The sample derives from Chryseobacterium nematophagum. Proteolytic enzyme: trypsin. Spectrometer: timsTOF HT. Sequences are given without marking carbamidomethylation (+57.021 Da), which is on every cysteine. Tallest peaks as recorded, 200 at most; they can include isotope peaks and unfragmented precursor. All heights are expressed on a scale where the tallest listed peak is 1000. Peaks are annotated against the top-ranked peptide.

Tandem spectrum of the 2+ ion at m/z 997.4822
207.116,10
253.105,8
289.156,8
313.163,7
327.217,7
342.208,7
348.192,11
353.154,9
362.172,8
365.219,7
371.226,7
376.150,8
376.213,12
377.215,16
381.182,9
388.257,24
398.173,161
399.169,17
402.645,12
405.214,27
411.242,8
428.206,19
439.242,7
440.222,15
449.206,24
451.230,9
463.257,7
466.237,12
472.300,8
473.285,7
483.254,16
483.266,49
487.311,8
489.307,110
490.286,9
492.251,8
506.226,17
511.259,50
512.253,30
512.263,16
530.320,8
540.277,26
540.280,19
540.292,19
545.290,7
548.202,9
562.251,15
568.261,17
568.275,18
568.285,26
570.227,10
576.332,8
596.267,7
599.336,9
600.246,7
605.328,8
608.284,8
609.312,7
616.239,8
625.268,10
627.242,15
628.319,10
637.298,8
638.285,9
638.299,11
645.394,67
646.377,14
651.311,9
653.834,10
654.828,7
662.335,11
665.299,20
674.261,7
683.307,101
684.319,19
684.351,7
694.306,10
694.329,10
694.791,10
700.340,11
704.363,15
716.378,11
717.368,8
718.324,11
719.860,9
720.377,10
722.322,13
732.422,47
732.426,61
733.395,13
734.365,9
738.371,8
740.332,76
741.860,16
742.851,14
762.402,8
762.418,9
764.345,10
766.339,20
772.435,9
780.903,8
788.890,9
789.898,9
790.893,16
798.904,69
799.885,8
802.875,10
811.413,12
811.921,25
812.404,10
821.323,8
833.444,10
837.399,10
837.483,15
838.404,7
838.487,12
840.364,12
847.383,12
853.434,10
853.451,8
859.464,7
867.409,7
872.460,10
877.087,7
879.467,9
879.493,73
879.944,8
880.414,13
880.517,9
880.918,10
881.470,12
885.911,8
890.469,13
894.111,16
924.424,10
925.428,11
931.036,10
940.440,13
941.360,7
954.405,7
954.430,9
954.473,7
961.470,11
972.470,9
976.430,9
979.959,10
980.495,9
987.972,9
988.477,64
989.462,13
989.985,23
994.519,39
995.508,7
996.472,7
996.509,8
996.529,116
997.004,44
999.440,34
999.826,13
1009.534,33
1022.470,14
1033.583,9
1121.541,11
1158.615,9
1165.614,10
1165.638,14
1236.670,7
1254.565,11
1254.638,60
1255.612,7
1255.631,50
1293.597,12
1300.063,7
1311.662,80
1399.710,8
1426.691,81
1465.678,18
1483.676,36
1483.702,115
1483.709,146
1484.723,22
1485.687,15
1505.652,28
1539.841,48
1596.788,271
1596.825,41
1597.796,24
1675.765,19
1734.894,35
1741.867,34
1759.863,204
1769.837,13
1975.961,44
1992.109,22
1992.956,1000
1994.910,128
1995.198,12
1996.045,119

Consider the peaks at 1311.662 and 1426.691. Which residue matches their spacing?
The distance between the peaks is 115.029, which fits the residue mass of asparagine (N) with deamidation, 115.027.

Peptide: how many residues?
Residues: 18.

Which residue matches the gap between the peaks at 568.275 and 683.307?
For a gap of 115.032, the match is asparagine (N) with deamidation, with residue mass 115.027.

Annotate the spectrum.
| m/z | ion |
|---|---|
| 1596.788 | y15 |
| 1759.863 | y16 |
| 398.173 | b3 |
| 1483.709 | y14 |
| 489.307 | y4 |
| 683.307 | b6 |
| 1426.691 | y13 |
| 1311.662 | y12 |
| 740.332 | b7 |
| 879.493 | y8 |
| 798.904 | y15^2+ |
| 645.394 | y6 |
| 988.477 | p-H2O^2+ |
| 732.426 | y7 |
| 1254.638 | y11 |
| 511.259 | b4 |
| 1255.631 | y11 M+1 |
| 994.519 | y9 |
| 1741.867 | y16-H2O |
| 1505.652 | b14 |
| 405.214 | int AYLG |
| 388.257 | y3 |
| 1597.796 | y15 M+1 |
| 449.206 | int YLGN(deam) |
| 1484.723 | y14 M+1 |
| 665.299 | b6-H2O |
| 540.280 | a5 |
| 568.275 | b5 |
| 1465.678 | y14-H2O |
| 512.263 | b4 M+1 |
| 722.322 | b7-H2O |
| 880.414 | y16^2+ |
| 348.192 | int AYL |
| 207.116 | a2 |
| 880.918 | y16^2+ M+1 |
| 376.150 | int PYD |
| 371.226 | y3-NH3 |

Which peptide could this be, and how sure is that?
YAYLGN(deam)GPYDFSGVTLQK, probability 99%

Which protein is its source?
T9SS C-terminal target domain-containing protein (D1632_09960, A0A3M7LEH2), residues 218 to 235.

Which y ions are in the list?
y3, y4, y6, y7, y8, y9, y11, y12, y13, y14, y15 and y16.